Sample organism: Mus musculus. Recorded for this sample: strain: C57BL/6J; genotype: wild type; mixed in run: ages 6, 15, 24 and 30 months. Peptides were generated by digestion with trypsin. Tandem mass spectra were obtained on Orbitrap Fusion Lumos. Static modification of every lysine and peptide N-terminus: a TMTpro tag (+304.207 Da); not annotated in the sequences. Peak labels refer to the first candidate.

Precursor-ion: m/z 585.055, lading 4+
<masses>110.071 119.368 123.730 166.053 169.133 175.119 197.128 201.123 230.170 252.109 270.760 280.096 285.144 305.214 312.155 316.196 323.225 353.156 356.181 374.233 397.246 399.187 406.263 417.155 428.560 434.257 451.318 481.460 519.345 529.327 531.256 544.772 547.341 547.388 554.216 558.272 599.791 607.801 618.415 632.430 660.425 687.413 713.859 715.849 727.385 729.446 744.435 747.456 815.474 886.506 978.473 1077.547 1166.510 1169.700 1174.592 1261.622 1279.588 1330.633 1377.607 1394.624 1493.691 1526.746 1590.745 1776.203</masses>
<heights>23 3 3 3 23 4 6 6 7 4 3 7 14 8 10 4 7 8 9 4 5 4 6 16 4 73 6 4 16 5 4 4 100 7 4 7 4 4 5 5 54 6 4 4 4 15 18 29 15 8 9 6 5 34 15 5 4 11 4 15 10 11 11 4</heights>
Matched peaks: y_1+ = 166.053, y_2+ = 280.096, y_3+ = 417.155, y_4+ = 554.216, y_9+ = 1166.510, y_10+ = 1279.588, y_11+ = 1394.624, y_12+ = 1493.691, y_13+ = 1590.745, b_1+ = 434.257, b_2+ = 547.341, b_3+ = 660.425, b_4+ = 747.456, y_3-CH4SO+ = 353.156, y_11-NH3+ = 1377.607, y_13-CH4SO+ = 1526.746, b_2-H2O+ = 529.327, b_4-H2O+ = 729.446, a_1+ = 406.263, a_2+ = 519.345, a_3+ = 632.430, int PV-CO = 169.133, int PV = 197.128, int LS = 201.123, int NH = 252.109, int PVD = 312.155, int LSPV = 397.246, int SPVD = 399.187, immonium H = 110.071, tag ion = 305.214
ID: EILSPVDIIDRNNHHNM[+15.9949]
Reliability: highly likely, 95%
Mods: oxidation on M17; Theoretical neutral mass: 2336.1868 Da; Explained intensity: 66%; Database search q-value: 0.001; Protein match: Phospholipid phosphatase 3 (Plpp3, Q99JY8); Protein's organism: Mus musculus; Precursor neutral mass: 2336.191 Da; Order not fixed by the main ion series: I9-N13